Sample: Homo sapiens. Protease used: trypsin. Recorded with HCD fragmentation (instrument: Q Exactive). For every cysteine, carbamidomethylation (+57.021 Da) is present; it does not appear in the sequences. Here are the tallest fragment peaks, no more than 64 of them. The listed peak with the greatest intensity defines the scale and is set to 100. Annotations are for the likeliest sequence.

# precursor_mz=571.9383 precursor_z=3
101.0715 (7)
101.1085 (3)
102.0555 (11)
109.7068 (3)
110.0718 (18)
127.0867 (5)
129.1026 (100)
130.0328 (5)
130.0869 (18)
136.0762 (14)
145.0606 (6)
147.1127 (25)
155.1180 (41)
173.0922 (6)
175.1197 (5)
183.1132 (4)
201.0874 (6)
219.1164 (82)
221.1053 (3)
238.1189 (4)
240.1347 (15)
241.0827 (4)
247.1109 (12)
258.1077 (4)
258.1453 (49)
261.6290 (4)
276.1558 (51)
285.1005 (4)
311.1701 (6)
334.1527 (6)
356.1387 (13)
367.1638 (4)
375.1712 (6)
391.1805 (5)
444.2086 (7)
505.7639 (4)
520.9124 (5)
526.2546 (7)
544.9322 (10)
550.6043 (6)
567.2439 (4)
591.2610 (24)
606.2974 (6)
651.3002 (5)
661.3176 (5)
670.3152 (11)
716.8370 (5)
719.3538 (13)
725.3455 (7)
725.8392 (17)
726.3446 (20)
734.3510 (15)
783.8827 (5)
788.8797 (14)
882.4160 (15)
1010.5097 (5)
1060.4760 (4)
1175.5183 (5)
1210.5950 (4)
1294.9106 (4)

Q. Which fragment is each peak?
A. 147.11 y1, 276.16 y2, 391.18 y3, 591.26 y5, 719.35 y6, 882.42 y7, 1010.51 y8, 505.76 y8^2, 1210.60 y10, 670.32 y11^2, 734.35 y12^2, 783.88 y13^2, 247.11 b2, 375.17 b3, 129.10 y1-18, 130.09 y1-17, 258.15 y2-18, 661.32 y11-18^2, 725.35 y12-18^2, 725.84 y12-17^2, 183.11 b2-64, 311.17 b3-64, 219.12 a2, 550.60 prec-64^3, 173.09 internal EA-28, 201.09 internal EA, 258.11 internal QE, 444.21 internal KAED, 101.07 immonium Q, 101.11 immonium K, 102.06 immonium E, 136.08 immonium Y, 726.34 y12-17^2 13C

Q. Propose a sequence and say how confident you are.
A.
1. M[+15.9949]VQEAEKYKAEDEK, 0.99

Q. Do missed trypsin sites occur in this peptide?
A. Cleavage was missed after K7 and K9, for a total of 2.